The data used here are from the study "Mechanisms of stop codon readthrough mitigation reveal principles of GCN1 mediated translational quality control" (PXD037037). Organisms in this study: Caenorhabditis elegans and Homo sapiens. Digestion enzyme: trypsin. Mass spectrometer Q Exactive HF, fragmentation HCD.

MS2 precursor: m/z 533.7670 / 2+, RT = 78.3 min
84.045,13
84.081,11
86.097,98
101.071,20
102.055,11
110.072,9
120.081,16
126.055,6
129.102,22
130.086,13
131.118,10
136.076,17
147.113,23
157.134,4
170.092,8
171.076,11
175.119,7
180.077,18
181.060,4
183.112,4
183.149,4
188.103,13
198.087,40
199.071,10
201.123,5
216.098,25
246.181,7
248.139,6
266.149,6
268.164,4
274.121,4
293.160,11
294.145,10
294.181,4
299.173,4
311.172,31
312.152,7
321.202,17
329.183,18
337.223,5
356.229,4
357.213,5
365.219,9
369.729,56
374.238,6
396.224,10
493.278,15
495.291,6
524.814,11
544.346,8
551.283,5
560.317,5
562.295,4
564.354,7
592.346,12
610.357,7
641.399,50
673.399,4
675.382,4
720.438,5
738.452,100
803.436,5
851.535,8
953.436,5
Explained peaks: 84.045 is imm E-H2O | 84.081 is imm K-NH3 | 86.097 is imm L/I | 102.055 is imm E | 120.081 is imm F | 129.102 is y1-H2O | 130.086 is y1-NH3 | 147.113 is y1 | 274.121 is b2 | 294.181 is y2 | 551.283 is y5 | 953.436 is y8
Ranking: {"IC(+57.02)ELAGEFK": "99%"}
PTMs: carbamidomethylation on C2
Calculated mass: 1065.5165 Da
Share of listed intensity explained: 25%
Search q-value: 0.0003
Protein match: Adenylate kinase isoenzyme 6 homolog (E02H1.6, Q09527)
Position in protein: 167-175
Precursor neutral mass: 1065.519 Da
Another precursor seems to contribute: QSLPPGIQVK (2+, m/z 533.82): 216.098 is b2 | 246.181 is y2 | 329.183 is b3 | 374.238 is y3 | 544.346 is y5 | 641.399 is y6 | 738.452 is y7 | 851.535 is y8